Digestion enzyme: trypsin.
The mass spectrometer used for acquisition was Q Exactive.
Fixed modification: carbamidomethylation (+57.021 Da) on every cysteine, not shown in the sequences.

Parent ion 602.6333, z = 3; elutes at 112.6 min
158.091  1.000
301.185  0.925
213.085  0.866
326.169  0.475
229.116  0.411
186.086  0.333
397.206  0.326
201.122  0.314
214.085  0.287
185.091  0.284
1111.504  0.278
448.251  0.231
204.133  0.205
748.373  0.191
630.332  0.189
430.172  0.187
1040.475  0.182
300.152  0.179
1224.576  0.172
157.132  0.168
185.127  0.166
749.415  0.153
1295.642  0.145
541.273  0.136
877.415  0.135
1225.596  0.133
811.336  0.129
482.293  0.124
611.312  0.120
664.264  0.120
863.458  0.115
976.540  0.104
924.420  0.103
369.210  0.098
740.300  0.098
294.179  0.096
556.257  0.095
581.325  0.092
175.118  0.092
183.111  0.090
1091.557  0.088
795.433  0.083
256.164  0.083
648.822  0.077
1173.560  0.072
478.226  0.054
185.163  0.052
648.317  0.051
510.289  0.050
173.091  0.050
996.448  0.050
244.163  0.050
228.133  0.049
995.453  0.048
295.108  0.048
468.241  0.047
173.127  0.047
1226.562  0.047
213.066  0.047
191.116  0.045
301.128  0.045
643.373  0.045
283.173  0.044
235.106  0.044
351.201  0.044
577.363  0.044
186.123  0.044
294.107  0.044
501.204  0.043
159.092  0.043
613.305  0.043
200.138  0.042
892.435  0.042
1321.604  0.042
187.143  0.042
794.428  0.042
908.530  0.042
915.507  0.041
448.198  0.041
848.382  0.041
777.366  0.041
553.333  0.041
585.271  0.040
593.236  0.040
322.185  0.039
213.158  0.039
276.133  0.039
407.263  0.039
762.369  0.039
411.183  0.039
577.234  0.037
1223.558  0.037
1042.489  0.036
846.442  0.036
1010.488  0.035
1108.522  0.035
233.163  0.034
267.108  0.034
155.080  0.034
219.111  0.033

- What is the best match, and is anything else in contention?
  NAPDLALAYEHYFPGK (high)

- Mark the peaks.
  [(158.091, "a2"), (301.185, "y3"), (326.169, "internal PDL"), (186.086, "b2"), (397.206, "internal APDL"), (1111.504, "y9"), (448.251, "y4"), (204.133, "y2"), (748.373, "y6"), (1040.475, "y8"), (300.152, "internal DLA"), (1295.642, "y11"), (877.415, "y7"), (611.312, "y5"), (556.257, "y9++"), (581.325, "internal PDLALA"), (256.164, "internal ALA"), (648.822, "y11++ 13C"), (648.317, "y11++"), (510.289, "internal PDLAL"), (283.173, "y3-H2O"), (186.123, "y2-H2O"), (501.204, "internal AYEH"), (762.369, "y13++"), (577.234, "internal EHYF")]

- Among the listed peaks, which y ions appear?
  y2, y3, y4, y5, y6, y7, y8, y9, y11 and y13.

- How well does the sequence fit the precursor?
  We calculate m/z 602.6334, so the error is -0.2 ppm.